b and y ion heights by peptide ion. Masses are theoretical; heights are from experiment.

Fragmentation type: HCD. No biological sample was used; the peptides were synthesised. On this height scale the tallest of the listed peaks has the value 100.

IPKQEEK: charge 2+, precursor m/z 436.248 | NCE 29
x=147.113; y=14; assignment=y1
x=211.144; y=6; assignment=b2
x=276.155; y=8; assignment=y2
x=331.179; y=5; assignment=y5^2
x=379.706; y=100; assignment=y6^2
x=405.198; y=2; assignment=y3
x=533.257; y=10; assignment=y4
x=596.340; y=3; assignment=b5
x=661.352; y=19; assignment=y5
x=725.383; y=3; assignment=b6
x=758.404; y=52; assignment=y6

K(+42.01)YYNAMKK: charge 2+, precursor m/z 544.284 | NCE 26
x=147.113; y=37; assignment=y1
x=275.208; y=16; assignment=y2
x=334.176; y=34; assignment=b2
x=406.248; y=8; assignment=y3
x=477.285; y=10; assignment=y4
x=497.239; y=13; assignment=b3
x=591.328; y=25; assignment=y5
x=682.320; y=16; assignment=b5
x=754.392; y=100; assignment=y6
x=813.360; y=11; assignment=b6
x=917.455; y=41; assignment=y7
x=941.455; y=8; assignment=b7

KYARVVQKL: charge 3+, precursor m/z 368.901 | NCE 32
x=132.102; y=89; assignment=y1
x=260.156; y=6; assignment=b4^2
x=260.197; y=78; assignment=y2
x=359.224; y=33; assignment=b6^2
x=407.269; y=28; assignment=y7^2
x=423.253; y=22; assignment=b7^2
x=488.801; y=67; assignment=y8^2
x=519.304; y=11; assignment=b4
x=618.372; y=11; assignment=b5
x=742.493; y=6; assignment=y6
x=813.531; y=11; assignment=y7
x=845.499; y=100; assignment=b7

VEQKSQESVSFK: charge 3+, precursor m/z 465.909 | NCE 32
x=147.113; y=47; assignment=y1
x=229.118; y=45; assignment=b2
x=294.181; y=43; assignment=y2
x=357.177; y=4; assignment=b3
x=381.213; y=77; assignment=y3
x=456.227; y=4; assignment=y8^2
x=480.282; y=21; assignment=y4
x=520.275; y=49; assignment=y9^2
x=567.314; y=56; assignment=y5
x=584.304; y=16; assignment=y10^2
x=648.825; y=26; assignment=y11^2
x=696.356; y=37; assignment=y6
x=700.362; y=2; assignment=b6
x=824.415; y=21; assignment=y7
x=911.447; y=100; assignment=y8
x=916.437; y=2; assignment=b8
x=1039.542; y=25; assignment=y9

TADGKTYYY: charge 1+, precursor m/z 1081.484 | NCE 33
x=173.092; y=24; assignment=b2
x=288.119; y=31; assignment=b3
x=345.140; y=42; assignment=b4
x=473.235; y=66; assignment=b5
x=574.283; y=100; assignment=b6
x=737.346; y=64; assignment=b7
x=794.372; y=13; assignment=y6
x=900.410; y=29; assignment=b8
x=909.399; y=9; assignment=y7